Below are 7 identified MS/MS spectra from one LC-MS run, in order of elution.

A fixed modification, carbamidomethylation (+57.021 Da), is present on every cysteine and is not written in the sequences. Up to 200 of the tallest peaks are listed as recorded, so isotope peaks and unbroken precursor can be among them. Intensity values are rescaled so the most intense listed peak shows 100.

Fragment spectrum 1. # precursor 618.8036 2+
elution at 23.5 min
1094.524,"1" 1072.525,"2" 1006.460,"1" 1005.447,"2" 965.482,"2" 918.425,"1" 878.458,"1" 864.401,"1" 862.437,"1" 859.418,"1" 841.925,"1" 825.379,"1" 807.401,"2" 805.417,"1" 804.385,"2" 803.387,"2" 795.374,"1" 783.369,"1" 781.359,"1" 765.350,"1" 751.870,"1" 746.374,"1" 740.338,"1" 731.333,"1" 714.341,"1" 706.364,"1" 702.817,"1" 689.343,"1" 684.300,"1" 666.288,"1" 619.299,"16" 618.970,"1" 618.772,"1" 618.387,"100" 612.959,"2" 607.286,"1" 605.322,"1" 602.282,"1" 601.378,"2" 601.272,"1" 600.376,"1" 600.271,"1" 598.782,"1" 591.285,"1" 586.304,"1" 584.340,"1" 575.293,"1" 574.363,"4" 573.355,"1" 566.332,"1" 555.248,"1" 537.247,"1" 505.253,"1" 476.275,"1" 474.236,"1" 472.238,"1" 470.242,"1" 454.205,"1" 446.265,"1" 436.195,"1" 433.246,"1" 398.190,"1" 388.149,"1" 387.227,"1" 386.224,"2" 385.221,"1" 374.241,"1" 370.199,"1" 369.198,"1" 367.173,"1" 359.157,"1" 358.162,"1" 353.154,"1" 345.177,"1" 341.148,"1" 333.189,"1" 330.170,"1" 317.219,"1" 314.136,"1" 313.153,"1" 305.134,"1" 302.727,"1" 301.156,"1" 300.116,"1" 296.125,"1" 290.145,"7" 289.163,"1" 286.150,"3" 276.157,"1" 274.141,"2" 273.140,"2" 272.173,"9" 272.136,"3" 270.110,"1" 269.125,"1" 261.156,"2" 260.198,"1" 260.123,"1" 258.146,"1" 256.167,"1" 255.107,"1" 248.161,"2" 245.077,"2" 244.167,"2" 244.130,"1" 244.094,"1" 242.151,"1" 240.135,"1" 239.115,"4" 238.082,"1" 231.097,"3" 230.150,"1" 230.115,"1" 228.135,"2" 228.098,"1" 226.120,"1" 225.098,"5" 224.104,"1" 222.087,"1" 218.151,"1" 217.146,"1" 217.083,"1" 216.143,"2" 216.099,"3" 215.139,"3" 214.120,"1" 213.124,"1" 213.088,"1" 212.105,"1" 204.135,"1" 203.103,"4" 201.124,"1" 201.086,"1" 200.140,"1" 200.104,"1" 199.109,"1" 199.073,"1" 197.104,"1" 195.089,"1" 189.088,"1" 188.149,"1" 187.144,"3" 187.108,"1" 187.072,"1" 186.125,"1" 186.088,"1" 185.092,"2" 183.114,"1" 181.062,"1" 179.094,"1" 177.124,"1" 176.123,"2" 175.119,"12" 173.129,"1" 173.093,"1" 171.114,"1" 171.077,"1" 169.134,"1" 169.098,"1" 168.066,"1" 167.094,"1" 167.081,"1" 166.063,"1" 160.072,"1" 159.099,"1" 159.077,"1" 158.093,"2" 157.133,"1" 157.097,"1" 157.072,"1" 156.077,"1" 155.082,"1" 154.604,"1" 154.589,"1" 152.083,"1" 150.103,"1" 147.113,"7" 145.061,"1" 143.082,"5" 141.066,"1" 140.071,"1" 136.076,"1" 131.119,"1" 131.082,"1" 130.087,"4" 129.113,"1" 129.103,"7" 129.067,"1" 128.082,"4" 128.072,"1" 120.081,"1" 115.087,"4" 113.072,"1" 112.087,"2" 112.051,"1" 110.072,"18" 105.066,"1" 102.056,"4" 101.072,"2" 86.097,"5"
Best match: AAESATTETVEK
P(correct): 99%
Runners-up: nothing close
Assignments: 102.056 immonium E, 115.087 a2, 129.103 y1-H2O, 130.087 y1-NH3, 143.082 b2, 147.113 y1, 244.130 a3, 258.146 y2-H2O, 276.157 y2, 341.148 b4-H2O, 345.177 y6-NH3²⁺, 359.157 b4, 474.236 y9-H2O²⁺, 476.275 y4, 605.322 y5, 689.343 y6-NH3, 706.364 y6, 807.401 y7, 878.458 y8, 965.482 y9, 1094.524 y10
Looks chimeric with: HSQTTEVPRCPEGQTK (3+), giving 225.098 b2, 248.161 y2, 454.205 b4, 684.300 b6, 783.369 b7, 1072.525 y9

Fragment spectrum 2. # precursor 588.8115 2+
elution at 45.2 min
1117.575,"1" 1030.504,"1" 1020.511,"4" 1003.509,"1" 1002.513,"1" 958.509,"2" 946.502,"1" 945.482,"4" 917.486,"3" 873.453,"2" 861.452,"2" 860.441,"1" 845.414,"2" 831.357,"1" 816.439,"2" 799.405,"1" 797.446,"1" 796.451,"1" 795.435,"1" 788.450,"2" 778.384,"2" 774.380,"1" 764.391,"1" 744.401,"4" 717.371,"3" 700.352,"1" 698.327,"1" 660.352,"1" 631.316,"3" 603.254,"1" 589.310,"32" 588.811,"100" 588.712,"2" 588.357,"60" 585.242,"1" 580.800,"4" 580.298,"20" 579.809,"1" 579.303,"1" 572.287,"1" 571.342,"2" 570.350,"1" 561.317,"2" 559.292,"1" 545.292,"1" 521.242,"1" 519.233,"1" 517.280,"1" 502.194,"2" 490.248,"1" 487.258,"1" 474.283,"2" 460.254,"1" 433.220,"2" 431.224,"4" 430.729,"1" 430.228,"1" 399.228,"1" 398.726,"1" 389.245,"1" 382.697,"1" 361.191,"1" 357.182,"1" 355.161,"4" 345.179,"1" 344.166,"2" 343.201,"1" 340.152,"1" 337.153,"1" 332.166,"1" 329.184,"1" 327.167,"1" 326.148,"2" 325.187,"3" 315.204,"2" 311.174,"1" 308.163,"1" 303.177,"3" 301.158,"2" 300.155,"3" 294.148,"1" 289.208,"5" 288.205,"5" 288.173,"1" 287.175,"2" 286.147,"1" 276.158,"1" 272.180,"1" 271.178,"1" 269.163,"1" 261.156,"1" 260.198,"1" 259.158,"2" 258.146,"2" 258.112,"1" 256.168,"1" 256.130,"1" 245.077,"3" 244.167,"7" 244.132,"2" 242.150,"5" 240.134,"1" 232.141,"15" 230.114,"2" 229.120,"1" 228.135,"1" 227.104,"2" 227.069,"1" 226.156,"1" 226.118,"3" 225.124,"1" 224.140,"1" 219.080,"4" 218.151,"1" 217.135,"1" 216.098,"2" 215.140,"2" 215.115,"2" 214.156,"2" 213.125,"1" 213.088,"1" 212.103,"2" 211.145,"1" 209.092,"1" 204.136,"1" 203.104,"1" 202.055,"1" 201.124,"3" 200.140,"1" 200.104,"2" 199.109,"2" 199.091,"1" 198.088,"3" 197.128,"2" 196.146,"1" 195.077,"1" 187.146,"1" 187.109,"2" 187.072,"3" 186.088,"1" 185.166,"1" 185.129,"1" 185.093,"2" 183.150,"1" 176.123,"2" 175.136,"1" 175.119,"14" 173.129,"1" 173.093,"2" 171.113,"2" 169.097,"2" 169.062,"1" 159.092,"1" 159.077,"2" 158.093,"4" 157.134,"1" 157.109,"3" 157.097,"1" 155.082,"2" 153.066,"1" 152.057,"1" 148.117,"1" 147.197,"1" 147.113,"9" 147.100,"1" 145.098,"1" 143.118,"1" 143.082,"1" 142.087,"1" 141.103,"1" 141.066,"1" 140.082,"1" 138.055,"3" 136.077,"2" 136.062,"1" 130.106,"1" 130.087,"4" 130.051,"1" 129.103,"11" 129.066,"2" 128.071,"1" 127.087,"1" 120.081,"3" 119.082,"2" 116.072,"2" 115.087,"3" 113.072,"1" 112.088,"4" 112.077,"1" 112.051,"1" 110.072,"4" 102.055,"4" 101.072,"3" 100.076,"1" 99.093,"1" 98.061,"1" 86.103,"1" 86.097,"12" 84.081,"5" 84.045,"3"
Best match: RFEGVAGVEGR
P(correct): 99%
Runners-up: nothing close
Assignments: 84.045 immonium E-H2O, 102.055 immonium E, 112.088 immonium R-NH3, 120.081 immonium F, 157.109 y1-H2O, 158.093 y1-NH3, 175.119 y1, 176.123 y1+i, 215.115 y2-NH3, 228.135 internal GVA, 232.141 y2, 286.147 y6-NH3²⁺, 433.220 b3, 460.254 y4, 572.287 b5-NH3, 579.809 precursor-H2O²⁺, 580.298 precursor-NH3²⁺, 580.800 precursor-NH3²⁺+i, 588.811 precursor²⁺, 589.310 precursor²⁺+i, 660.352 b6, 717.371 b7, 744.401 y8, 799.405 b8-NH3, 816.439 b8, 917.486 a9, 945.482 b9, 1020.511 y10

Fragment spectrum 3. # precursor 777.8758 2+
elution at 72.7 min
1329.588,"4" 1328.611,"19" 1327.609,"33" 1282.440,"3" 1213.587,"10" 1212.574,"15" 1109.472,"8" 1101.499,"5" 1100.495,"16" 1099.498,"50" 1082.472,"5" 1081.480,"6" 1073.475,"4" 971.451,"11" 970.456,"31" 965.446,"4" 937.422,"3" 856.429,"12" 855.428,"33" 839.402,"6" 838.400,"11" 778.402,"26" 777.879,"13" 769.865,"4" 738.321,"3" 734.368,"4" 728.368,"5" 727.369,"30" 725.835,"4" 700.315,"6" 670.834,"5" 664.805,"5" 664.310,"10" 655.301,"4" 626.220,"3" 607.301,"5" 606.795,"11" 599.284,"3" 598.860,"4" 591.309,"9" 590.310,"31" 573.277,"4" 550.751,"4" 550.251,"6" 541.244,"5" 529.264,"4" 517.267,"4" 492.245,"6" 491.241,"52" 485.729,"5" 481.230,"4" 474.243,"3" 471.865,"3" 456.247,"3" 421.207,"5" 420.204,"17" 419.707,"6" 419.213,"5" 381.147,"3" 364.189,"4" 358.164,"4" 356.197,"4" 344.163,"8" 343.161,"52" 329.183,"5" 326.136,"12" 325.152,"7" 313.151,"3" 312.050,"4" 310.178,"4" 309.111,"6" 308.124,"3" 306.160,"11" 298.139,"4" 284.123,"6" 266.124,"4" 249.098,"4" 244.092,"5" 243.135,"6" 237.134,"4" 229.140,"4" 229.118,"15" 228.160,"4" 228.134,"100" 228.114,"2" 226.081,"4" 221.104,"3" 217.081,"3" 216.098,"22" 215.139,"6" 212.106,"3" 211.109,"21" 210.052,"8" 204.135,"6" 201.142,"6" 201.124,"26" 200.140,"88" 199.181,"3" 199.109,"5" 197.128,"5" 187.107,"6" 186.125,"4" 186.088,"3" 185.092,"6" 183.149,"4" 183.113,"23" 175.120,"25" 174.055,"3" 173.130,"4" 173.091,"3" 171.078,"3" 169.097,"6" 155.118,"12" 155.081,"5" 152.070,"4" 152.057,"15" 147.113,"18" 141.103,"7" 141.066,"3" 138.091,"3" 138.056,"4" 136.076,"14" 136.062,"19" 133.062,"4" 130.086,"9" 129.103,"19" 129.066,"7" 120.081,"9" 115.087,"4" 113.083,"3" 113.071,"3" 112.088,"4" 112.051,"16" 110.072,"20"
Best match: NLDIEDQHVANMR
P(correct): 99%
Runners-up: nothing close
Assignments: 110.072 immonium H, 112.088 immonium R-NH3, 175.120 y1, 186.088 internal AN, 200.140 a2, 201.124 internal LD-CO, 201.142 a2+i, 211.109 b2-NH3, 215.139 internal IE-CO, 216.098 internal DQ-CO, 228.134 b2, 229.118 internal LD, 229.140 b2+i, 237.134 internal HV, 243.135 internal IE, 244.092 internal DQ, 266.124 internal QH, 306.160 y2, 325.152 b3-H2O, 326.136 b3-NH3, 343.161 b3, 344.163 b3+i, 358.164 internal DIE, 364.189 y6²⁺, 419.707 y7-NH3²⁺, 420.204 y3, 421.207 y3+i, 456.247 b4, 485.729 y8²⁺, 491.241 y4, 492.245 y4+i, 541.244 y9-H2O²⁺, 550.251 y9²⁺, 550.751 y9²⁺+i, 573.277 y5-NH3, 590.310 y5, 591.309 y5+i, 606.795 y10²⁺, 607.301 y10²⁺+i, 655.301 y11-H2O²⁺, 664.310 y11²⁺, 700.315 b6, 727.369 y6, 728.368 y6+i, 838.400 y7-NH3, 839.402 y7-NH3+i, 855.428 y7, 856.429 y7+i, 965.446 b8, 970.456 y8, 971.451 y8+i, 1081.480 y9-H2O, 1099.498 y9, 1100.495 y9+i, 1101.499 y9+2i, 1212.574 y10, 1213.587 y10+i, 1327.609 y11, 1328.611 y11+i

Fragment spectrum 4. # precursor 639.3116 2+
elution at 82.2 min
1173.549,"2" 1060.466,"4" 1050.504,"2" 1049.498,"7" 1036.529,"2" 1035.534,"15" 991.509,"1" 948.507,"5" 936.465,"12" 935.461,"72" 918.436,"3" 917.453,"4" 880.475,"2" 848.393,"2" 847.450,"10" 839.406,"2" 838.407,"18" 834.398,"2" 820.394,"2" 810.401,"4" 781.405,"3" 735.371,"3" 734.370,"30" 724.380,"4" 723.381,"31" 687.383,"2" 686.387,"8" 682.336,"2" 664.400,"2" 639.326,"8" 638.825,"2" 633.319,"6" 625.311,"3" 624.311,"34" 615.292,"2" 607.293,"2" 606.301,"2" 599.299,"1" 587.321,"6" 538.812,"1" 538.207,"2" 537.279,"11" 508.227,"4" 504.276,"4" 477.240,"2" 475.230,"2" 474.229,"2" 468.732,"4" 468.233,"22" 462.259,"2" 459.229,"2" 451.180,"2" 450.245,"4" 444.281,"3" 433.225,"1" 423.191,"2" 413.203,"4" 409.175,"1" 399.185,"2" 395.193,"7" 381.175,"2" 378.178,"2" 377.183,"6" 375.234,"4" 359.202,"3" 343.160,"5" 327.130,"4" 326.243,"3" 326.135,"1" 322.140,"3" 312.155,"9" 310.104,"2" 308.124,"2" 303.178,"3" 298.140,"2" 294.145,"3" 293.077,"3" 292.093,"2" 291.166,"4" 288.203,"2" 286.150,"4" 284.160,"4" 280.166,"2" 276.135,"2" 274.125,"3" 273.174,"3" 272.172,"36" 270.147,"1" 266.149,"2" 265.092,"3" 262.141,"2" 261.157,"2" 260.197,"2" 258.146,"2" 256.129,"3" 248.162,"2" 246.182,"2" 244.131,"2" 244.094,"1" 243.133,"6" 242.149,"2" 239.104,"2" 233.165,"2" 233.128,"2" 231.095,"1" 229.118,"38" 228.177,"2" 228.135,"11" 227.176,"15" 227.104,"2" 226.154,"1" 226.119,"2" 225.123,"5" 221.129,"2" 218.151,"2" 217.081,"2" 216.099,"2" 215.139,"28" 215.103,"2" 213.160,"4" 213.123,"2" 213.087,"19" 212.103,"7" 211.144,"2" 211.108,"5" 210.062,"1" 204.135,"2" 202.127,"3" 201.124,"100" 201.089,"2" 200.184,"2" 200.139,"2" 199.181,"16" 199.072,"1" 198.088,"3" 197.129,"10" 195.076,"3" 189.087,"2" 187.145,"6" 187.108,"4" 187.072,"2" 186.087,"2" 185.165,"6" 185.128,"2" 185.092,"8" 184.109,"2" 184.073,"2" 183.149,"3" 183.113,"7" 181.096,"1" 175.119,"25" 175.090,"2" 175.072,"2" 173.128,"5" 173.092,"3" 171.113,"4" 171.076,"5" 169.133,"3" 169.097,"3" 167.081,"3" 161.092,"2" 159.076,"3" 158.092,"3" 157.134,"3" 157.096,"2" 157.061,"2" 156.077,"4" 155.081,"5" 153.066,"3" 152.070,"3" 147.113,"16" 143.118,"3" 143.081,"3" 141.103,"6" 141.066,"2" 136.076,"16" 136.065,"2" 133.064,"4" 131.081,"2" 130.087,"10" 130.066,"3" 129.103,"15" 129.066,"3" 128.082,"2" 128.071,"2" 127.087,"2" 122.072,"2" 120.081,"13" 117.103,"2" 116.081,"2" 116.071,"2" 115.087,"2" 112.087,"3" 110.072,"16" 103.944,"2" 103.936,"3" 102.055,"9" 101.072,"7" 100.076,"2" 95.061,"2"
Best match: DLNPDVSSFQR
P(correct): 99%
Runners-up: nothing close
Assignments: 101.072 immonium Q, 112.087 immonium R-NH3, 120.081 immonium F, 157.061 internal SS-H2O, 158.092 y1-NH3, 169.097 internal VS-H2O, 175.072 internal SS, 175.119 y1, 184.109 internal NP-CO, 185.092 internal PD-CO, 187.108 internal VS, 200.139 internal LN-CO, 201.124 a2, 202.127 a2+i, 211.108 b2-H2O, 212.103 internal NP, 213.087 internal PD, 215.103 internal DV, 228.135 internal LN, 229.118 b2, 276.135 internal FQ, 286.150 y2-NH3, 303.178 y2, 312.155 internal PDV, 322.140 internal SSF, 326.135 b3-NH3, 327.130 internal NPD, 343.160 b3, 423.191 b4-NH3, 433.225 y3-NH3, 450.245 y3, 459.229 y8-H2O²⁺, 468.233 y8²⁺, 468.732 y8²⁺+i, 537.279 y4, 606.301 y5-H2O, 624.311 y5, 625.311 y5+i, 723.381 y6, 724.380 y6+i, 820.394 y7-H2O, 838.407 y7, 839.406 y7+i, 917.453 y8-H2O, 918.436 y8-NH3, 935.461 y8, 936.465 y8+i, 1049.498 y9, 1050.504 y9+i

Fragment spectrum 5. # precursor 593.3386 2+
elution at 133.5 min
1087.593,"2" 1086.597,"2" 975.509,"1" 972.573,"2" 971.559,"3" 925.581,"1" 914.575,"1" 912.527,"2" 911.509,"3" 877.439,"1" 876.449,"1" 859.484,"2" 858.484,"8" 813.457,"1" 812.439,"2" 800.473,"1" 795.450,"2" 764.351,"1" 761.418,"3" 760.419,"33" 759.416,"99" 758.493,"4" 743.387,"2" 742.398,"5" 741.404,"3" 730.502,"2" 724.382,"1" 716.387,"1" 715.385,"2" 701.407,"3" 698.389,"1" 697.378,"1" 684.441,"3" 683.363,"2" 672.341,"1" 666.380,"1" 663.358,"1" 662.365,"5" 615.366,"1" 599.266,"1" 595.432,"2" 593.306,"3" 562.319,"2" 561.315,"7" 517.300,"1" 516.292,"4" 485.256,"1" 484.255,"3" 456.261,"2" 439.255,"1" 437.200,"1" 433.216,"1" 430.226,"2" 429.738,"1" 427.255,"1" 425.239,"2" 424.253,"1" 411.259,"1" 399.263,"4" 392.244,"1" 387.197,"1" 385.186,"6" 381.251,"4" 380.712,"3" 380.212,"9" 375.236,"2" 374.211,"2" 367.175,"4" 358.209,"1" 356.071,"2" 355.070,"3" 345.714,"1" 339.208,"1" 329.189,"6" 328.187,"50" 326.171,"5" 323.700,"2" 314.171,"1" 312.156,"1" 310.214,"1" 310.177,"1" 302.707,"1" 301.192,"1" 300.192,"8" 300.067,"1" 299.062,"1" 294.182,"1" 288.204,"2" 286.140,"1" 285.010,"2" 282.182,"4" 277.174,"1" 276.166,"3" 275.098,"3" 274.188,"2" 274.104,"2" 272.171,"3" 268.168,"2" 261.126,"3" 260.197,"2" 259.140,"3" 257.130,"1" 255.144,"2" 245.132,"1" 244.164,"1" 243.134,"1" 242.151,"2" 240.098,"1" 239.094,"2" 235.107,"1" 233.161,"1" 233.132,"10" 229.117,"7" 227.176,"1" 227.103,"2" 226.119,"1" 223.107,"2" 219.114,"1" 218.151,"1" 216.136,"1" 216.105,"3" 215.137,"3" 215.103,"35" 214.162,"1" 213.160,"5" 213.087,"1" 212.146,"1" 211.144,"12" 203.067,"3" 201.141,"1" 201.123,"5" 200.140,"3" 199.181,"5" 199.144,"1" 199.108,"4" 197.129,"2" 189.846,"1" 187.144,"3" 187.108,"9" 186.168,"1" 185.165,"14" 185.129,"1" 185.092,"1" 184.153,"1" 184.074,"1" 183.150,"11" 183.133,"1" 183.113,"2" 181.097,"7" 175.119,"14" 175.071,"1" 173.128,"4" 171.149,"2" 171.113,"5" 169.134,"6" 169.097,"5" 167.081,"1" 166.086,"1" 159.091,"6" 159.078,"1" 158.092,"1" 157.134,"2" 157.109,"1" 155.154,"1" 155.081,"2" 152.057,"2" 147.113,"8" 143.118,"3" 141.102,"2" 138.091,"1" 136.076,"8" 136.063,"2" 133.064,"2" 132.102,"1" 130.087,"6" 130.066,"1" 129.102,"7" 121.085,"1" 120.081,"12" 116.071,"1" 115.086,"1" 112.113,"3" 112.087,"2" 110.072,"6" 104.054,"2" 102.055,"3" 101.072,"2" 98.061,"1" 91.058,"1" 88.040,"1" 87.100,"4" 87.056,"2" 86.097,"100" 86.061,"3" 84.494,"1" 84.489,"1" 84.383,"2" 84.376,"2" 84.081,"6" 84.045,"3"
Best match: VDLVPTWVTR
P(correct): 99%
Runners-up: nothing close
Assignments: 86.097 immonium L/I, 87.100 immonium L/I+i, 88.040 immonium D, 112.087 immonium R-NH3, 157.109 y1-H2O, 158.092 y1-NH3, 159.091 immonium W, 169.134 internal VP-CO, 171.113 internal PT-CO, 173.128 internal VT-CO, 175.119 y1, 181.097 internal PT-H2O, 183.113 internal VT-H2O, 185.165 internal LV-CO, 186.168 internal LV-CO+i, 187.108 a2, 197.129 internal VP, 199.108 internal PT, 201.123 internal VT, 213.160 internal LV, 214.162 internal LV+i, 215.103 b2, 216.105 b2+i, 229.117 internal DL, 259.140 y2-NH3, 276.166 y2, 300.192 a3, 301.192 a3+i, 310.177 b3-H2O, 310.214 internal LVP, 328.187 b3, 329.189 b3+i, 358.209 y3-NH3, 367.175 internal PTW-H2O, 375.236 y3, 380.212 y6²⁺, 380.712 y6²⁺+i, 385.186 internal PTW, 399.263 a4, 411.259 internal LVPT, 425.239 internal DLVP, 427.255 b4, 484.255 internal VPTW, 485.256 internal VPTW+i, 561.315 y4, 562.319 y4+i, 662.365 y5, 741.404 y6-H2O, 759.416 y6, 760.419 y6+i, 761.418 y6+2i, 858.484 y7, 859.484 y7+i, 1086.597 y9, 1087.593 y9+i

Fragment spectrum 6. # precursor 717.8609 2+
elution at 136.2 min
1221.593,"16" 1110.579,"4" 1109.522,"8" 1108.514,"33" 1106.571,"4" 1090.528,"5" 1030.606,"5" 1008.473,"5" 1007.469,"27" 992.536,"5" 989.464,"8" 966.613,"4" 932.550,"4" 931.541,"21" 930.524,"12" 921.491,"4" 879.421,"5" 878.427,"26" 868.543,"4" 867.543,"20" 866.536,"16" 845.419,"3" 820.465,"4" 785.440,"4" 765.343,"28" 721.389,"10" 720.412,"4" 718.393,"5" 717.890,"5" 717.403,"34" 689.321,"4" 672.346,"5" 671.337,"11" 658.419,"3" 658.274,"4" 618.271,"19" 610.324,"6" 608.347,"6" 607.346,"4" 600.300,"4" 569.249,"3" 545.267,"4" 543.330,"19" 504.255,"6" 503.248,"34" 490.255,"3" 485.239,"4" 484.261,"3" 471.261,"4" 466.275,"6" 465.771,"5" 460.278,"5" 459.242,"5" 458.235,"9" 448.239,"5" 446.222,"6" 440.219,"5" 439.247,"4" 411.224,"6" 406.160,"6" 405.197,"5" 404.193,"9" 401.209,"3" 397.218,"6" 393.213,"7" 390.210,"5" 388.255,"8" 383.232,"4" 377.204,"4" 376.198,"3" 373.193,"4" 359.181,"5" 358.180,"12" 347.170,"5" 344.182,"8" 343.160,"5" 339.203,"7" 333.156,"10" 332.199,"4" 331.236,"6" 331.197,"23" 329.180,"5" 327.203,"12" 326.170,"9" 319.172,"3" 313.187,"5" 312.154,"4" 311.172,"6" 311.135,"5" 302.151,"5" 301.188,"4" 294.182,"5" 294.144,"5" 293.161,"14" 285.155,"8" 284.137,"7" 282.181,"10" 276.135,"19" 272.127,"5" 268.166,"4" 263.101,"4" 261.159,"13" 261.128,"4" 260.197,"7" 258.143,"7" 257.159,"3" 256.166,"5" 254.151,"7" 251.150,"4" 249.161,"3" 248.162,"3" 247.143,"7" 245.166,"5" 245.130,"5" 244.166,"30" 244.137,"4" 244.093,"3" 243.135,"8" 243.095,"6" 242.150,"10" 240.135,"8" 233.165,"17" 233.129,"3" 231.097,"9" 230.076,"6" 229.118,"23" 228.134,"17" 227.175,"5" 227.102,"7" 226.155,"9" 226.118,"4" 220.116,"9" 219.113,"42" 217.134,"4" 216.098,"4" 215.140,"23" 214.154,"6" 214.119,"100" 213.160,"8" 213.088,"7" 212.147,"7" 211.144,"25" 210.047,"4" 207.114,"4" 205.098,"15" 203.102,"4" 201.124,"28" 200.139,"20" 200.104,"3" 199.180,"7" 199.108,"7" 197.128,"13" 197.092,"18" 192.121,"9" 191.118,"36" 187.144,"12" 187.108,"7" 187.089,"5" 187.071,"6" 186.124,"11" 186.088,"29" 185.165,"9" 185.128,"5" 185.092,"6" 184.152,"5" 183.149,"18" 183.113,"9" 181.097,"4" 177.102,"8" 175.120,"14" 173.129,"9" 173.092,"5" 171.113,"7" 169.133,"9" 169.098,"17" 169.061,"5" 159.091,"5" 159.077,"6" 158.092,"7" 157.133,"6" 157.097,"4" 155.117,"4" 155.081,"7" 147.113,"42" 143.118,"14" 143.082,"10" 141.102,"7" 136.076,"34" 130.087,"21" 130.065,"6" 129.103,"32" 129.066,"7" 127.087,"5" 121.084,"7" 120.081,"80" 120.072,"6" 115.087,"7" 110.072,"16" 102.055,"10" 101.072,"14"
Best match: VNLTELFDGDSPK
P(correct): 99%
Runners-up: nothing close
Assignments: 102.055 immonium E, 120.081 immonium F, 121.084 immonium F+i, 129.103 y1-H2O, 130.087 y1-NH3, 147.113 y1, 186.124 a2, 197.092 b2-NH3, 214.119 b2, 226.155 y2-H2O, 244.166 y2, 245.166 y2+i, 311.172 internal NLT-H2O, 313.187 y3-H2O, 326.170 internal LTE-H2O, 327.203 b3, 329.180 internal NLT, 331.197 y3, 332.199 y3+i, 344.182 internal LTE, 411.224 b4-NH3, 446.222 y4, 485.239 y5-H2O, 503.248 y5, 504.255 y5+i, 618.271 y6, 765.343 y7, 878.427 y8, 989.464 y9-H2O, 1007.469 y9, 1008.473 y9+i, 1108.514 y10, 1109.522 y10+i, 1221.593 y11

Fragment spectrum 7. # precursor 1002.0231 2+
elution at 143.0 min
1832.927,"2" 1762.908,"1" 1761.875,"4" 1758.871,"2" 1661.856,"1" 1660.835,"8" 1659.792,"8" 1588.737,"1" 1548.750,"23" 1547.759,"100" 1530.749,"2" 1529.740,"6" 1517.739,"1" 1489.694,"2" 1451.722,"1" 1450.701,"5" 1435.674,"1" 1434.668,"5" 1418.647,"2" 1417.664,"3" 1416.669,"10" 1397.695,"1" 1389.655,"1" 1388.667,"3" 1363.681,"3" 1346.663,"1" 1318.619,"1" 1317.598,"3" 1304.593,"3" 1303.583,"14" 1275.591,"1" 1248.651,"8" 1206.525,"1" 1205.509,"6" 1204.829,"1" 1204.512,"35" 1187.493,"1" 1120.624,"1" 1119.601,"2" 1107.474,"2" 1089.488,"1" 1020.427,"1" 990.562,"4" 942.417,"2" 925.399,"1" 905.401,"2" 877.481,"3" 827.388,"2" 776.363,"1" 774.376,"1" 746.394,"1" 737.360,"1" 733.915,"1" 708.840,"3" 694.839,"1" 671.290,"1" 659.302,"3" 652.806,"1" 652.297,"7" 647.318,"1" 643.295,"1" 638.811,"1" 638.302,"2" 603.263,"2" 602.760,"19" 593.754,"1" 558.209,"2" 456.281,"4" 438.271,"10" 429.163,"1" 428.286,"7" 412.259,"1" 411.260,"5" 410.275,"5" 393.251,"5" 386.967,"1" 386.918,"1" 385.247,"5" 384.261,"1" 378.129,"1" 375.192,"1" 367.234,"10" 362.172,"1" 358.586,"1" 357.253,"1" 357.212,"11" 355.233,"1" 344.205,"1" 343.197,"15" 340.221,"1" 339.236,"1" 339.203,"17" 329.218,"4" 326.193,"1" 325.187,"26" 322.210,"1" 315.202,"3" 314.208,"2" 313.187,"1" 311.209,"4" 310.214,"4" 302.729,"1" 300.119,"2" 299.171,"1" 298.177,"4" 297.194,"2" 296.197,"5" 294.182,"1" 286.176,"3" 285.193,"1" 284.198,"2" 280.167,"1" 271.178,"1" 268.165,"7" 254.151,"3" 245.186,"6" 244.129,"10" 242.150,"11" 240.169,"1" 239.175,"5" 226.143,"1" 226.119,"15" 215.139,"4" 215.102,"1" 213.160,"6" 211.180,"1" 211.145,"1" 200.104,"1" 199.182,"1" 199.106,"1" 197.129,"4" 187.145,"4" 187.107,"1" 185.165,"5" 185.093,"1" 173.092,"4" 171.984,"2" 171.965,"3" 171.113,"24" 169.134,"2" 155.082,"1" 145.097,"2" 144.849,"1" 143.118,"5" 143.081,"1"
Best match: VAATLPSDEELRDFDVLI
P(correct): 99%
Runners-up: nothing close
Assignments: 143.081 internal AA, 143.118 a2, 145.097 internal AT-CO, 155.082 internal AT-H2O, 171.113 b2, 173.092 internal AT, 185.093 internal PS, 185.165 internal VL-CO, 187.107 internal DV-CO, 187.145 internal TL-CO, 197.129 internal TL-H2O, 211.145 internal LP, 213.160 internal VL, 215.102 internal DV, 215.139 internal TL, 226.119 internal AAT-H2O, 242.150 b3, 244.129 internal AAT, 245.186 y2, 268.165 internal ATL-H2O, 280.167 internal LPS-H2O, 286.176 internal ATL, 298.177 internal LPS, 300.119 internal PSD, 315.202 a4, 325.187 b4-H2O, 326.193 b4-H2O+i, 343.197 b4, 357.212 internal AATL, 362.172 internal FDV, 378.129 internal DFD, 428.286 a5, 429.163 internal PSDE, 438.271 b5-H2O, 456.281 b5, 671.290 internal PSDEEL, 774.376 y13²⁺, 877.481 y7, 990.562 y8, 1119.601 y9, 1248.651 y10, 1346.663 y11-NH3, 1363.681 y11, 1397.695 b13, 1450.701 y12, 1529.740 y13-H2O, 1530.749 y13-H2O+i, 1547.759 y13, 1548.750 y13+i, 1659.792 b15, 1660.835 y14, 1758.871 b16, 1761.875 y15, 1832.927 y16

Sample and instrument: The study covers Caenorhabditis elegans and Homo sapiens. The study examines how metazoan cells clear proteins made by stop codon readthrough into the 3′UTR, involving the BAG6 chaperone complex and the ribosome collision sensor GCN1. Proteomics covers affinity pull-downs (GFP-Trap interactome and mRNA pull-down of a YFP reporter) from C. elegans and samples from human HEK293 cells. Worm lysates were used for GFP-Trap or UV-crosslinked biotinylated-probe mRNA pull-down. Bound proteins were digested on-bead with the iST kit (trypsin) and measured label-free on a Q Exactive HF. The peptides result from digestion with trypsin. Fragmentation was carried out by HCD, with Q Exactive HF as the instrument.